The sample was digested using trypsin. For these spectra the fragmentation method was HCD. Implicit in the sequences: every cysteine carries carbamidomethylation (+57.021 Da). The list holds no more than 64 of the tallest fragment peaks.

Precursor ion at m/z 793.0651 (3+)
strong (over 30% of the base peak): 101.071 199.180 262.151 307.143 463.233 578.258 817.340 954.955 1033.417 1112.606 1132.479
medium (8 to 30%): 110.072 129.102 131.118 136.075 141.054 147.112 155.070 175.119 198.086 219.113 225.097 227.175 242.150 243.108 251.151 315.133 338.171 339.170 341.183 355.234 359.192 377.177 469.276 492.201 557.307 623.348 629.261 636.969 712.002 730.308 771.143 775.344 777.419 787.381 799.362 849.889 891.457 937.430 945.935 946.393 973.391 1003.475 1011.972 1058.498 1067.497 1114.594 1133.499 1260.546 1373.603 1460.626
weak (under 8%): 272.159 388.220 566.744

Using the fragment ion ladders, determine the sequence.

Charge 3+ and m/z 793.0651 put the neutral mass of the precursor at 2376.173 Da.

y series, reading in from the C-terminus, initial value water plus a proton (19.018):
y1 175.119: +156.101 = R
y2 262.151: +87.032 = S
y3 377.177: +115.026 = D
y4 492.201: +115.024 = D
y5 629.261: +137.060 = H
y6 730.308: +101.047 = T
y7 817.340: +87.032 = S
y8 946.393: +129.053 = E
y9 1033.417: +87.024 = S
y10 1132.479: +99.062 = V
y11 1260.546: +128.067 = Q
From the last y ion to the whole peptide (MH+): 1116.63 = an open gap

We read the b series from the N-terminus, starting from a proton (1.007):
b2 227.175: +226.168 = perhaps L/I + L/I
b3 355.234: +128.059 = Q
b4 469.276: +114.042 = N

Between the cleavages of b 469.276 and y 1260.546, by the precursor mass: 648.37 = an open gap

What the steps support is <226.168>QN<648.37>QVSESTHDDSR; they leave the rest open.

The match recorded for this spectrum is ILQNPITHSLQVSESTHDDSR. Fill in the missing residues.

The gap of 226.168 is IL, calculated 226.168.
The gap of 648.37 is PITHSL, calculated 648.360.
Calculated mass 2376.167 Da; observed 2376.173 Da.

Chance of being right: 0.99
Assigned peaks: Q immonium at 101.071, H immonium at 110.072, y1 at 175.119, a2 at 199.180, internal HS at 225.097, b2 at 227.175, internal LQ at 242.150, internal QN at 243.108, y2 at 262.151, y5²⁺ at 315.133, b3 at 355.234, y3 at 377.177, b4 at 469.276, y4 at 492.201, y10²⁺ at 566.744, b11²⁺ at 623.348, y5 at 629.261, y6 at 730.308, parent-NH3³⁺ at 787.381, y14²⁺ at 799.362, y7 at 817.340, y15²⁺ at 849.889, y17-H2O²⁺ at 945.935, y8 at 946.393, y17²⁺ at 954.955, y18-NH3²⁺ at 1003.475, y18²⁺ at 1011.972, y9 at 1033.417, b19²⁺ at 1058.498, y19-NH3²⁺ at 1067.497, y10 at 1132.479, y11 at 1260.546, y12 at 1373.603
Apparently also in the isolation window: SALSLPTQELRPGSK/2 at m/z 792.44, with y1 at 147.112, b3 at 272.159, b4 at 359.192, y4 at 388.220, y10 at 1112.606